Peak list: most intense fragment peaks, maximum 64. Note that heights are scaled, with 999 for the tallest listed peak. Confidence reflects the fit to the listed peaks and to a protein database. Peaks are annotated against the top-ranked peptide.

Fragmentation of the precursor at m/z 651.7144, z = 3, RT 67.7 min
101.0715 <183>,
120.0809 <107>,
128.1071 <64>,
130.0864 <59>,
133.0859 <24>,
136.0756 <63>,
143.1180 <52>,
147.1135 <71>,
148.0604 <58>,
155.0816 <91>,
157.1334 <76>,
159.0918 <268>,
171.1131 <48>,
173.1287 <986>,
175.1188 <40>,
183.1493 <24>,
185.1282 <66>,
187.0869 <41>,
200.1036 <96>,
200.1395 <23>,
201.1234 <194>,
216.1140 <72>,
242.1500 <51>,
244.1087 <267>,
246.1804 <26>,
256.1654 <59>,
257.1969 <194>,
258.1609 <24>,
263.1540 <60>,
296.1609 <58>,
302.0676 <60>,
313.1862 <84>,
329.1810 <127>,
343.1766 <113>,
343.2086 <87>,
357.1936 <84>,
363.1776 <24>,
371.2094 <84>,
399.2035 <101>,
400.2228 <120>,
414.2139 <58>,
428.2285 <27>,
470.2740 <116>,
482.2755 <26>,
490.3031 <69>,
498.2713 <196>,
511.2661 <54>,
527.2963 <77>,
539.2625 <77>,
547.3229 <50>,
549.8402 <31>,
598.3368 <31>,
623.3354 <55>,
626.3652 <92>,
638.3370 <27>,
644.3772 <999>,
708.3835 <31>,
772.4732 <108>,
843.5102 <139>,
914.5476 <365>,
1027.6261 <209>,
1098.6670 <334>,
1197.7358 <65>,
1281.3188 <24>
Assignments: immonium Q (101.0715) | immonium F (120.0809) | y1-NH3 (130.0864) | internal-LG-CO (143.1180) | y1 (147.1135) | internal-PG (155.0816) | internal-AL-CO (157.1334) | immonium W (159.0918) | internal-LG (171.1131) | a2 (173.1287) | internal-AL (185.1282) | internal-QA (200.1036) | internal-AK (200.1395) | b2 (201.1234) | internal-GW-CO (216.1140) | internal-IQ (242.1500) | internal-GW (244.1087) | y2 (246.1804) | internal-ALA (256.1654) | internal-IQA (313.1862) | b3 (329.1810) | internal-GWV (343.1766) | internal-LGW (357.1936) | internal-PGPF (399.2035) | b4 (400.2228) | internal-GWVA (414.2139) | internal-ALGW (428.2285) | internal-WVAL (470.2740) | y4 (490.3031) | internal-PGPFV (498.2713) | y5 (547.3229) | y11 2+ (549.8402) | y6 (644.3772) | y7 (772.4732) | y8 (843.5102) | y9 (914.5476) | y10 (1027.6261) | y11 (1098.6670) | y12 (1197.7358)
ID: SIQALGWVALAAKPGPFVK
Conf.: 99%
Modified residues: none | Formula: C94H149N23O22 | Calculated mass: 1952.1248 Da | Backbone bonds with an ion: 14 of 18 | Source protein: Adenylyl cyclase-associated protein 1 (Cap1, P40124) | Protein positions: 136-154 | Species: Mus musculus

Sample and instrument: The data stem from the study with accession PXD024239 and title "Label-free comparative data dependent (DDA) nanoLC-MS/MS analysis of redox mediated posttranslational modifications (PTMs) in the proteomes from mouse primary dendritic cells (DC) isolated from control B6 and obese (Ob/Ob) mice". Sample organism: Mus musculus. Splenic dendritic cells (Flt3-L expanded) lysed; reduced (TCEP), alkylated (iodoacetamide), digested with Lys-C, trypsin and Glu-C; C18 desalted. Easy nLC 1000, 120 min gradient, Q Exactive HF positive DDA top15 HCD; technical duplicates. Digestion enzyme: trypsin. Measured on Q Exactive HF.